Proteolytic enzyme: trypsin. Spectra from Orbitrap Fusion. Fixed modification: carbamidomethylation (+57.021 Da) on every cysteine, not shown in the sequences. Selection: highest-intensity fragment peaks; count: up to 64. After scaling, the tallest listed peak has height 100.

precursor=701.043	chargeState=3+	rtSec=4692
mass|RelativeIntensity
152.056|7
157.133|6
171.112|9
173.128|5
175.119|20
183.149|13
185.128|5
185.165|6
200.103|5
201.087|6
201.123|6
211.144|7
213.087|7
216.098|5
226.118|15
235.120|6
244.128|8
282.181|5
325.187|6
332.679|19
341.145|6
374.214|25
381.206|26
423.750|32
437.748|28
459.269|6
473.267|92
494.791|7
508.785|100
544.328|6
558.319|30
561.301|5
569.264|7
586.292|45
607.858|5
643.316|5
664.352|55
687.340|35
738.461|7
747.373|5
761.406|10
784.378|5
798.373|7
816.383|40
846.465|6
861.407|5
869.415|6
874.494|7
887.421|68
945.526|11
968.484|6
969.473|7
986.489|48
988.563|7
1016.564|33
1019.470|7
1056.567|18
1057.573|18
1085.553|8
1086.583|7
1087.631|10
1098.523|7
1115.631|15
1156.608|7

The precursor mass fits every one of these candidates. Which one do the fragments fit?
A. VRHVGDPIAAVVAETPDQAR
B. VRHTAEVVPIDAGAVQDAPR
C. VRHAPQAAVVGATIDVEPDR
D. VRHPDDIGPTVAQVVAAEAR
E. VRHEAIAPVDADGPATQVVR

(A)
Matches (b and y ions) = 21 for A, 2 for B, 2 for C, 1 for D and 3 for E.

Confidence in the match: 0.99
Peak assignments: y1 = 175.119, y3 = 374.214, y5 = 586.292, y6 = 687.340, y7 = 816.383, y8 = 887.421, y9 = 986.489, y10 = 1085.553, b6 = 664.352, b6^2 = 332.679, b7 = 761.406, b7^2 = 381.206, b8 = 874.494, b8^2 = 437.748, b9 = 945.526, b9^2 = 473.267, b10 = 1016.564, b10^2 = 508.785, b11 = 1115.631, b11^2 = 558.319, b12^2 = 607.858, y5-NH3 = 569.264, y7-H2O = 798.373, y8-H2O = 869.415, y9-H2O = 968.484, a10 = 988.563, a11 = 1087.631, int. IA-CO = 157.133, int. AV = 171.112, int. PI-CO = 183.149, int. IA = 185.128, int. QA = 200.103, int. AE = 201.087, int. PI = 211.144, int. DP = 213.087, int. PIA = 282.181, int. PDQ = 341.145